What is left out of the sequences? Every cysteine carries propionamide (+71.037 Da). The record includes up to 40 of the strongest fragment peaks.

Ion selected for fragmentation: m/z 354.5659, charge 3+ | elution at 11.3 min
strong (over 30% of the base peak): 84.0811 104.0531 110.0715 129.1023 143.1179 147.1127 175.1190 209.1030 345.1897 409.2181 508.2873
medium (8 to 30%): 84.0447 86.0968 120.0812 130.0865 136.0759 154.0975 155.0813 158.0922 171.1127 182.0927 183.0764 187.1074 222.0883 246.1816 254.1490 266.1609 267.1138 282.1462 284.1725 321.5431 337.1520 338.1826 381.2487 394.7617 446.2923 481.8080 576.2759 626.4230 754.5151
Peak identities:
- y1, 147.1127
- y2, 246.1816
- y6, 626.4230
- y7, 754.5151
- y8^2, 446.2923
- y9^2, 481.8080
- y9^3, 321.5431
- b2, 171.1127
- y1-H2O, 129.1023
- y1-NH3, 130.0865
- a2, 143.1179
- int. PAVL, 381.2487
- imm K-NH3, 84.0811
- imm L/I, 86.0968
- imm H, 110.0715
Candidate: VAHKPAVLVK
Est. probability: 99%
Other possibilities: none
Modifications: none
Formula: C50H88N14O11
Monoisotopic mass: 1060.6757 Da
Precursor mass error: +0.2 ppm
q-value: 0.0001
From protein: Dihydroorotate dehydrogenase (quinone), mitochondrial (DHODH, Q5E9W3)
Position in protein: 245-254
Protein's organism: Bos taurus
Neutral mass: 1060.676 Da

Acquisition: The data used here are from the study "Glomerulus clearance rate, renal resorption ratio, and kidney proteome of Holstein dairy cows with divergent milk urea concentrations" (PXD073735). Sample origin: Bos taurus. Recorded for this sample: strain: German Holstein; material: kidney cortex and medulla; medium: total mixed ration, 15% crude protein. Proteolytic enzyme: trypsin. Instrument: Q Exactive HF.